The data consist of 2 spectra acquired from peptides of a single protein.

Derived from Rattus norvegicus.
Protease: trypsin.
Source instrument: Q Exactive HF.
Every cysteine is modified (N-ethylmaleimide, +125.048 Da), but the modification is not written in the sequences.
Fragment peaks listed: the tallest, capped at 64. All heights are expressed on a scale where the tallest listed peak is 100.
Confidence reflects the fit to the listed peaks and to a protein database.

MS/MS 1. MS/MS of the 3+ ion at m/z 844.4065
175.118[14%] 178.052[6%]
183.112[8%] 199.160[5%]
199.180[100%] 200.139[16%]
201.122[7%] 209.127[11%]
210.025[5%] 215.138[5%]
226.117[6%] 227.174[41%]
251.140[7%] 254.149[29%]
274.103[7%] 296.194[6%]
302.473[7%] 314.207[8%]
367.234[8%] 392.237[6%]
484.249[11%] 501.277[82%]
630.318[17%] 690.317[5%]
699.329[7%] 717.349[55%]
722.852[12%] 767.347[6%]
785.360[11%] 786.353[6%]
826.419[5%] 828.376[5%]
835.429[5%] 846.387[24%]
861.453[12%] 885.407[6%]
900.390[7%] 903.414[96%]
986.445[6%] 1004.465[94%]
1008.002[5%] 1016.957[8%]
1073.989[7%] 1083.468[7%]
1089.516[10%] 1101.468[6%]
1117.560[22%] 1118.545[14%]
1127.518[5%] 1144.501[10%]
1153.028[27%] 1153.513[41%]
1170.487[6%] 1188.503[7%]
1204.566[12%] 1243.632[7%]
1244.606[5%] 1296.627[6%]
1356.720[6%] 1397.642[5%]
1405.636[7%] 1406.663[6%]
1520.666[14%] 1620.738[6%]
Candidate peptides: {"IISANGCKVDNSSLTGESEPQTR": "99%"}
Fragment annotation: 175.118 = y1+, 183.112 = internal IS-H2O, 199.180 = a2+, 201.122 = internal IS, 215.138 = internal LT, 226.117 = internal PQ, 227.174 = b2+, 251.140 = y4++, 274.103 = internal GES, 296.194 = b3-H2O+, 314.207 = b3+, 367.234 = b4-H2O+, 484.249 = y4-NH3+, 501.277 = y4+, 630.318 = y5+, 699.329 = y6-H2O+, 717.349 = y6+, 767.347 = b7-NH3+, 828.376 = y7-H2O+, 846.387 = y7+, 885.407 = y8-H2O+, 903.414 = y8+, 986.445 = y9-H2O+, 1004.465 = y9+, 1016.957 = y18++, 1073.989 = y19++, 1117.560 = y10+, 1144.501 = y21-NH3++, 1153.028 = y21++, 1204.566 = y11+, 1397.642 = b13-NH3+, 1405.636 = y13+, 1520.666 = y14+

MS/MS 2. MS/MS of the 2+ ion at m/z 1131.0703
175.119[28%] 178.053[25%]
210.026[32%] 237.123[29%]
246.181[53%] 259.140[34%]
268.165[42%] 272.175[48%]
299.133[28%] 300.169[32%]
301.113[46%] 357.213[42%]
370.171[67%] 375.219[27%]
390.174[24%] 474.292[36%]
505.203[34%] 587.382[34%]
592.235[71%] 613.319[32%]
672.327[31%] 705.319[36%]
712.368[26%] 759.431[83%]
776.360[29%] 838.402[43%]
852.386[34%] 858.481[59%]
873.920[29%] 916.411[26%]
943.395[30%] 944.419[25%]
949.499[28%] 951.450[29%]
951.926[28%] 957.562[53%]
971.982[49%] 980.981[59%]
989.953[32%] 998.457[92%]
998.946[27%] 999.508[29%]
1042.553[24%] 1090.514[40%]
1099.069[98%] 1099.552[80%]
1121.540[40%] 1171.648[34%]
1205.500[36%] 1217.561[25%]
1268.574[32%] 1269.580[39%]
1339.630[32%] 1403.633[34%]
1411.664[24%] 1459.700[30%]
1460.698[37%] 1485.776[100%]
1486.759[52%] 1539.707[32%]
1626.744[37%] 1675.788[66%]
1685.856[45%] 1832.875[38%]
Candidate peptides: {"NGEKM(+15.99)SINAEDVVVGDLVEVK": "99%"}
Fragment annotation: 246.181 = y2+, 301.113 = b3+, 357.213 = y3-H2O+, 375.219 = y3+, 474.292 = y4+, 587.382 = y5+, 759.431 = y7+, 776.360 = b7+, 858.481 = y8+, 944.419 = b9-NH3+, 957.562 = y9+, 1099.069 = parent-CH4SO++, 1171.648 = y11+, 1205.500 = b11+, 1403.633 = b13+, 1485.776 = y14+

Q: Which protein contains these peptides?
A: Sodium/potassium-transporting ATPase subunit alpha-1 (Atp1a1, P06685).

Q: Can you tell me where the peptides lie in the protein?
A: NGEKMSINAEDVVVGDLVEVK (174-194), IISANGCKVDNSSLTGESEPQTR (205-227).

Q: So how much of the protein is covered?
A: 4% (44 of 1023 residues).